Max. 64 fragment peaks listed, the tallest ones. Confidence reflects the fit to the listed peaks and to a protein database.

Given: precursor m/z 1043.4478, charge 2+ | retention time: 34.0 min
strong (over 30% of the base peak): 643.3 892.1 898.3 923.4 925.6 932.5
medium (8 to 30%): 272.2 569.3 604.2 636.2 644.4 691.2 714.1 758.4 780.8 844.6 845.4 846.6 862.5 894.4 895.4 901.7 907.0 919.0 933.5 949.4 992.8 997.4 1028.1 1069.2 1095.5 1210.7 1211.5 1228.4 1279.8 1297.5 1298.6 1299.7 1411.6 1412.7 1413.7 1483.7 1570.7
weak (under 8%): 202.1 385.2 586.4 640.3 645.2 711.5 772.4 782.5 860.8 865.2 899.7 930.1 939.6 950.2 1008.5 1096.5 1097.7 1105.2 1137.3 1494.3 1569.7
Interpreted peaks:
643.3 → y5
758.4 → y6 +D
845.4 → y7 +S
932.5 → y8 +S
1095.5 → y9 +Y
1210.7 → y10 +D
1297.5 → y11 +S
1411.6 → y12 +N
1569.7 → y14 +SA
604.2 → b6
640.3 → y11-H2O^2+
272.2 → b3-H2O
385.2 → b4-H2O
586.4 → b6-H2O
772.4 → b8-NH3
1137.3 → b11-NH3
644.4 → y5 isotope
933.5 → y8 isotope
1096.5 → y9 isotope
1298.6 → y11 isotope
1412.7 → y12 isotope
Ranking:
1. DSSLNSANSDYSSDPELER, probability 99%
Modifications: none; Mass error: +1.9 ppm; Matched intensity: 39%; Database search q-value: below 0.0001; Source protein: Zinc finger protein VAR3, chloroplastic (VAR3, Q8S9K3); Location: 339-357; Species: Arabidopsis thaliana

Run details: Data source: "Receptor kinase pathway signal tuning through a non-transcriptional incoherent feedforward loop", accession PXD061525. Organism(s): Arabidopsis thaliana. Proteolysis was carried out with trypsin. Instrument | Orbitrap Fusion. Fragment masses are of low resolution, good to about 0.5 m/z.